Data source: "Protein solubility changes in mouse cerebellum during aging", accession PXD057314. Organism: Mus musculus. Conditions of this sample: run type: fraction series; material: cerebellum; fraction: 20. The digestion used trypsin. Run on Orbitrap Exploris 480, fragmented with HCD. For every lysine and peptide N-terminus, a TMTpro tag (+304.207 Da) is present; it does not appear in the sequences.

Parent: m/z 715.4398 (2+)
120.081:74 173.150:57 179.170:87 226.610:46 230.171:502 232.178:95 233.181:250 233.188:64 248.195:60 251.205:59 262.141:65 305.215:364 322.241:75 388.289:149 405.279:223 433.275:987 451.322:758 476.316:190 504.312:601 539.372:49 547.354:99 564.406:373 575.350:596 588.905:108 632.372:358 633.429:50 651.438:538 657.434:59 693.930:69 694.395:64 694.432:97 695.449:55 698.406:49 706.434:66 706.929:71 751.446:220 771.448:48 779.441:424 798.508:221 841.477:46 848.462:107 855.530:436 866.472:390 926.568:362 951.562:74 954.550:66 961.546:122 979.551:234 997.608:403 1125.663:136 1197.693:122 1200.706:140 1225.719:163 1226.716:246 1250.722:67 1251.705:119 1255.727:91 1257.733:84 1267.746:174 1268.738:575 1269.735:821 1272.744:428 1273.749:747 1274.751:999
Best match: QAAGFSLK [near certain]
PTMs: only the fixed ones
Elemental formula: C53[13C]14H110N12[15N]4O17
Theoretical neutral mass: 1428.8586 Da
Precursor mass error: +4.5 ppm
Explained intensity: 54%
Backbone bonds with an ion: 7 of 7
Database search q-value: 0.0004
Protein match: Nicotinate-nucleotide pyrophosphorylase [carboxylating] (Qprt, Q91X91)
Location: 190-197
Organism: Mus musculus
Neutral mass: 1428.865 Da
Peaks accounted for: 120.081 -> immonium F, 305.215 -> cleaved tag, 405.279 -> a(1), 433.275 -> b(1), 451.322 -> y(1), 476.316 -> a(2), 504.312 -> b(2), 547.354 -> a(3), 564.406 -> y(2), 575.350 -> b(3), 632.372 -> b(4), 633.429 -> y(3)-H2O, 651.438 -> y(3), 706.434 -> prec-H2O^2, 706.929 -> prec-NH3^2, 751.446 -> a(5), 779.441 -> b(5), 798.508 -> y(4), 848.462 -> b(6)-H2O, 855.530 -> y(5), 866.472 -> b(6), 926.568 -> y(6), 951.562 -> a(7), 961.546 -> b(7)-H2O, 979.551 -> b(7), 997.608 -> y(7)